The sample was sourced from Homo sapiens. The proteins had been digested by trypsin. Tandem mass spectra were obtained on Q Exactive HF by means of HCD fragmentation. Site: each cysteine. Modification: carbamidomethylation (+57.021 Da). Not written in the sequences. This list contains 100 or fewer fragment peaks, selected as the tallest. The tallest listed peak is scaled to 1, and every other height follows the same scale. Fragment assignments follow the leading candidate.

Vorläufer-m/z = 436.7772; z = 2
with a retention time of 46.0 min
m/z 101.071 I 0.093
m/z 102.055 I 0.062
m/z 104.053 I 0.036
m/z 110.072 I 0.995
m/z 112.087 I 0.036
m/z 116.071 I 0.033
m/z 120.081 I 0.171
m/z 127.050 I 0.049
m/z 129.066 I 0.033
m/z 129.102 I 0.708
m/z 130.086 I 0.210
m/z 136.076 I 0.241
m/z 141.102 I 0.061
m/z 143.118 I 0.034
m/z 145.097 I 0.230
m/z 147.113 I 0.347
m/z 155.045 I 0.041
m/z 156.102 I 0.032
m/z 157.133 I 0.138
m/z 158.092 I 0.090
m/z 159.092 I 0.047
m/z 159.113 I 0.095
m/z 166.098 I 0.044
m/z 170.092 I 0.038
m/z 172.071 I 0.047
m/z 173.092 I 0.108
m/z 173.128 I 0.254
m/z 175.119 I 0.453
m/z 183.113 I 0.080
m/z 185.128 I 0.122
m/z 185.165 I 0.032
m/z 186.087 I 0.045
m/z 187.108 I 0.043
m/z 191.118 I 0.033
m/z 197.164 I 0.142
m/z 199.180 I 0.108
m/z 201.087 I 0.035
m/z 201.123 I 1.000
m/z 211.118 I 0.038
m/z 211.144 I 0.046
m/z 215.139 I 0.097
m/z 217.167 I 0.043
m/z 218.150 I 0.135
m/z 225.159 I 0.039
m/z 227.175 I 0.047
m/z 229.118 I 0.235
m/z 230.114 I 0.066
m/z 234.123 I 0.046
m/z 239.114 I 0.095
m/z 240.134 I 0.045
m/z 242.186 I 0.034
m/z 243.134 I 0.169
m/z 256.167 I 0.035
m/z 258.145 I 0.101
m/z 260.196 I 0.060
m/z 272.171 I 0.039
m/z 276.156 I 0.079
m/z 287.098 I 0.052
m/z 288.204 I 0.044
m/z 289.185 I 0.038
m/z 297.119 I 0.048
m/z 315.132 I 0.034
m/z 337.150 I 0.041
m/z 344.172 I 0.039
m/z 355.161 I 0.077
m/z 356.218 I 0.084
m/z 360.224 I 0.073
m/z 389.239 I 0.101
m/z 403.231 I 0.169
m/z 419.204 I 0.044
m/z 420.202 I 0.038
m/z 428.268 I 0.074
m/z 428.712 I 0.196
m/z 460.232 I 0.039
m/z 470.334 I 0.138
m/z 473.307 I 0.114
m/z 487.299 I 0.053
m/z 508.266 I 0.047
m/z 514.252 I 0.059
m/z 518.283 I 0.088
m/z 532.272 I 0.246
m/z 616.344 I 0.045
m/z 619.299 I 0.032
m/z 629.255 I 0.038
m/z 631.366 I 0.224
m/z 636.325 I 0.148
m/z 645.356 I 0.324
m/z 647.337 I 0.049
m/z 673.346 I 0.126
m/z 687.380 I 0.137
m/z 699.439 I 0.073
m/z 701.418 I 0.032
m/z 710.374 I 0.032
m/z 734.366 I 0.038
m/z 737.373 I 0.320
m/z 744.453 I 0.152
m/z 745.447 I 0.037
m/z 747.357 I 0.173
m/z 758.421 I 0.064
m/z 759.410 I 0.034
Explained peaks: 147.113: y(1) | 276.156: y(2) | 389.239: y(3) | 518.283: y(4) | 631.366: y(5) | 744.453: y(6) | 242.186: b(2) | 129.102: y(1)-H2O | 130.086: y(1)-NH3 | 258.145: y(2)-H2O | 225.159: b(2)-NH3 | 102.055: Imm-E
Peptide call: KIIELEK
P(correct): 90%
Modifications: none
Monoisotopic mass: 871.5379 Da
Backbone bonds with an ion: 6 of 6
Neutral mass: 871.540 Da
Order taken from the database: none
Looks chimeric with: GNDIIAAAK/2 at m/z 436.75, with 172.071: b(2) | 218.150: y(2) | 287.098: b(3) | 289.185: y(3) | 360.224: y(4) | 473.307: y(5) | 701.418: y(7)